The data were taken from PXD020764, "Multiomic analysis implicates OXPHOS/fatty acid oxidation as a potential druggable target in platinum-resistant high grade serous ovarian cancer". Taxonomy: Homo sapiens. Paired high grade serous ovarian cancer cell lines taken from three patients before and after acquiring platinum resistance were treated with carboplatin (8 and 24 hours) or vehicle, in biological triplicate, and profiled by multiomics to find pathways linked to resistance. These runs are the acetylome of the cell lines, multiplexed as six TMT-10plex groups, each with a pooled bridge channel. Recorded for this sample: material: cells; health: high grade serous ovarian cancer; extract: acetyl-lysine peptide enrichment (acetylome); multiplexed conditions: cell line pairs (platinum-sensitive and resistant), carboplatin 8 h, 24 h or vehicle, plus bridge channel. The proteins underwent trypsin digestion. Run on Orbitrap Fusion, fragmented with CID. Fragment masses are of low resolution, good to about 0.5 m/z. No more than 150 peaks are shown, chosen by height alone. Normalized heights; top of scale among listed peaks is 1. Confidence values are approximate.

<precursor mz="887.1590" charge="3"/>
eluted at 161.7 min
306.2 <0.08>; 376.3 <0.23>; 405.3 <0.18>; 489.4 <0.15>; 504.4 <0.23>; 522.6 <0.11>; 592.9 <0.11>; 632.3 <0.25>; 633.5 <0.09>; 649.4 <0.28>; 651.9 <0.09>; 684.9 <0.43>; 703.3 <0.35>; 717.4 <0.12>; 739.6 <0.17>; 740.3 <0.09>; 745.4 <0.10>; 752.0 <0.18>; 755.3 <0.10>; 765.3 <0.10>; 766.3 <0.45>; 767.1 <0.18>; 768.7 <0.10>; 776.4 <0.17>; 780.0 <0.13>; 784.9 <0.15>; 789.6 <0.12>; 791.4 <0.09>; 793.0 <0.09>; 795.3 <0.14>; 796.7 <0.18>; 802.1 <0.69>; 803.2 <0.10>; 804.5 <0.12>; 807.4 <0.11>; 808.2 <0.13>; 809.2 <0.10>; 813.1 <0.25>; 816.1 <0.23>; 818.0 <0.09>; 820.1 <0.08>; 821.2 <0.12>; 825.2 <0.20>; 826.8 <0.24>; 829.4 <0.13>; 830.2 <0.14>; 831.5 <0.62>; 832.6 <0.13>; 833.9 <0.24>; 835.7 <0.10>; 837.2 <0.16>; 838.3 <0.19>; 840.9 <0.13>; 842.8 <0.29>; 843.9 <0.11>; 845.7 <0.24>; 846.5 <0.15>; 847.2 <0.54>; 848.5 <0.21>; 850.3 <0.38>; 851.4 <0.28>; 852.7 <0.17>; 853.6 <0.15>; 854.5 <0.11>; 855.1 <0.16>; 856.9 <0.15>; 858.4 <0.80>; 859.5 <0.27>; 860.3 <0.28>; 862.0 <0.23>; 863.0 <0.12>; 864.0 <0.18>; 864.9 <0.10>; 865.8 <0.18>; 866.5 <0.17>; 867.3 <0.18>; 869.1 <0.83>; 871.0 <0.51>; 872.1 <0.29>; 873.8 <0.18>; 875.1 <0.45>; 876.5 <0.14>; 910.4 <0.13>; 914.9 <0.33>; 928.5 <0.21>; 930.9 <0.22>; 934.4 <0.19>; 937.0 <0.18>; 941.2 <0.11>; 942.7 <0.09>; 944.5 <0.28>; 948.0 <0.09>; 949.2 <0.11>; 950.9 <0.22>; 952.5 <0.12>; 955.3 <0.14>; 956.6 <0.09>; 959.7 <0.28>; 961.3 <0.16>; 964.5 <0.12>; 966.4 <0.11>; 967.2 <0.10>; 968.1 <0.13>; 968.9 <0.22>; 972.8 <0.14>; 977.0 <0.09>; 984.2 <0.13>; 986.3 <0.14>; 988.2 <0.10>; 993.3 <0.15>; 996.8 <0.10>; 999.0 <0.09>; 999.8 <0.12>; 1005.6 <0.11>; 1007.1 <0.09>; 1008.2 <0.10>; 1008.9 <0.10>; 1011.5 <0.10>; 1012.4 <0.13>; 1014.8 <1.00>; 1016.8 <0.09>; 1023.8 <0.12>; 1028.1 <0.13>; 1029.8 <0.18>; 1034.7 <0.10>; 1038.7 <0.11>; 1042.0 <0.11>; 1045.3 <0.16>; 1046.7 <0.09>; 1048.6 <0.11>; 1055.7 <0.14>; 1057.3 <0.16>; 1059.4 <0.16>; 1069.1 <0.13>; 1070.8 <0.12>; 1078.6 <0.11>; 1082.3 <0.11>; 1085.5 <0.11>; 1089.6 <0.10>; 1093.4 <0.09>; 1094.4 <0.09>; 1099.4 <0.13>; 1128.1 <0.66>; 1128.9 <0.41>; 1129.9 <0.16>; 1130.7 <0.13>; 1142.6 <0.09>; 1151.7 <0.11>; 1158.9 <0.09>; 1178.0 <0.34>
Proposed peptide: (tmt)-NM(ox)LLQNPQLAYALLQAQVVMR (0.90)
Modifications: a TMT 6/10/11-plex tag on the N-terminus and oxidation on M2
Calculated mass: 2658.4552 Da
Explained intensity: 26%
Cleavages seen: 12 of 20
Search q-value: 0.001
Observed mass: 2658.455 Da
Residues whose order the peaks leave open: N1-L4, N6-A10, M20-R21
Peak assignments: 306.2: y2; 405.3: y3; 504.4: y4; 632.3: y5; 684.9: b10^2; 703.3: y6; 717.4: b4; 766.3: b11^2; 802.1: b12^2; 831.5: y7; 832.6: y7 isotope; 845.7: b5; 846.5: b5 isotope; 858.4: b13^2; 914.9: b14^2; 944.5: y8; 1014.8: b16^2; 1128.1: b18^2; 1178.0: b19^2